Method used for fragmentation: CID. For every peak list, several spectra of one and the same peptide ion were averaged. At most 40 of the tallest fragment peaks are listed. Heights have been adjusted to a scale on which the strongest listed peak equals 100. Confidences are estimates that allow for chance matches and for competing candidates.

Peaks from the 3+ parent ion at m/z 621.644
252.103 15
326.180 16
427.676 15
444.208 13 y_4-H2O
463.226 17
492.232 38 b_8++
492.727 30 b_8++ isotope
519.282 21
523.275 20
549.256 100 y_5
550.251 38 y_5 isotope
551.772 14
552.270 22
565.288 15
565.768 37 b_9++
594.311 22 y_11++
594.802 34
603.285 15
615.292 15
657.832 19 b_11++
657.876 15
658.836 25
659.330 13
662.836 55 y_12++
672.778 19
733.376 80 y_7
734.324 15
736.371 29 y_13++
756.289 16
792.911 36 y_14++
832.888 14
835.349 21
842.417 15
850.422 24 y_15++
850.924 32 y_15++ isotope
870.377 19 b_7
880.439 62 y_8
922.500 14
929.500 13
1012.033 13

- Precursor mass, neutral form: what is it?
  The expression (m/z − 1.00728) × 3 evaluates to 1861.910 Da.

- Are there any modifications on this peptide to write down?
  No, none to report.

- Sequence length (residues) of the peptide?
  16 residues.

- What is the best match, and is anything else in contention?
  YDLFHGHLFLASETGR 0.99

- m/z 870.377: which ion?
  m/z 870.377 is labelled b_7, which refers to the first 7 residues (YDLFHGH), charge 1+.

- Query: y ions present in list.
  y5, y7, y8, y11, y12, y13, y14 and y15.